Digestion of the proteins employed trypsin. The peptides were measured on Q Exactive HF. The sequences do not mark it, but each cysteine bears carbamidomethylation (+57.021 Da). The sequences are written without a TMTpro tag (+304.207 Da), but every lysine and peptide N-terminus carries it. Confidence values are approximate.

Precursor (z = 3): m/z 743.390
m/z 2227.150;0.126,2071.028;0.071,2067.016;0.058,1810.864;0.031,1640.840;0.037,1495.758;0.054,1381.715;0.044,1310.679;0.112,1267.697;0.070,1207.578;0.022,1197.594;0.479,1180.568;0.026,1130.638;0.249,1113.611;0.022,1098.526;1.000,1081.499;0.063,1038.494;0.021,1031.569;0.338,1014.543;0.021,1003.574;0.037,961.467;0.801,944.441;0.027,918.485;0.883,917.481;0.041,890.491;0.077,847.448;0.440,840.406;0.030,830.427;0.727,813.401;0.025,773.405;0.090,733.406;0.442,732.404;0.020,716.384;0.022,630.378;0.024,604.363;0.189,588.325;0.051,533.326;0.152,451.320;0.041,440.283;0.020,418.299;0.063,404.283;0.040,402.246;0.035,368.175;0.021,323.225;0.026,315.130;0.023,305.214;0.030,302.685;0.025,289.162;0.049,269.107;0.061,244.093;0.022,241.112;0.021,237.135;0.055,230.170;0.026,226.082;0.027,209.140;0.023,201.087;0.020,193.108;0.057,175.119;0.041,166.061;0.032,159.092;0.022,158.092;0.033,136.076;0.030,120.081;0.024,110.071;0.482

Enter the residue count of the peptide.
A total of 18 residues.

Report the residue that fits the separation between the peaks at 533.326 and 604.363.
The distance between the peaks is 71.037, which fits the residue mass of alanine (A), 71.037.

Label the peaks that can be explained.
[(175.12, "y1"), (289.16, "y3"), (402.25, "y4"), (588.33, "y5"), (716.38, "y6"), (773.41, "y7"), (830.43, "y8"), (961.47, "y9"), (1098.53, "y10"), (1197.59, "y11"), (1310.68, "y12"), (1381.72, "y13"), (1495.76, "y14"), (1810.86, "y17"), (418.30, "b1"), (533.33, "b2"), (604.36, "b3"), (733.41, "b4"), (847.45, "b5"), (918.49, "b6"), (1031.57, "b7"), (1130.64, "b8"), (1267.70, "b9"), (1640.84, "b13"), (158.09, "y1-NH3"), (813.40, "y8-NH3"), (944.44, "y9-NH3"), (1081.50, "y10-NH3"), (1180.57, "y11-NH3"), (1014.54, "b7-NH3"), (1113.61, "b8-NH3"), (890.49, "a6"), (1003.57, "a7"), (201.09, "int(AE)"), (209.14, "int(VH-CO)"), (226.08, "int(EN-H2O)"), (237.14, "int(VH)"), (241.11, "int(HM-CO)"), (244.09, "int(EN)"), (269.11, "int(HM)"), (315.13, "int(AEN)"), (368.18, "int(VHM)"), (110.07, "immonium H"), (159.09, "immonium W"), (305.21, "whole tag")]

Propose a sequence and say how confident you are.
  LDAENAIVHMGGQWLGGR [0.99]

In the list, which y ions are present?
y1, y3, y4, y5, y6, y7, y8, y9, y10, y11, y12, y13, y14 and y17.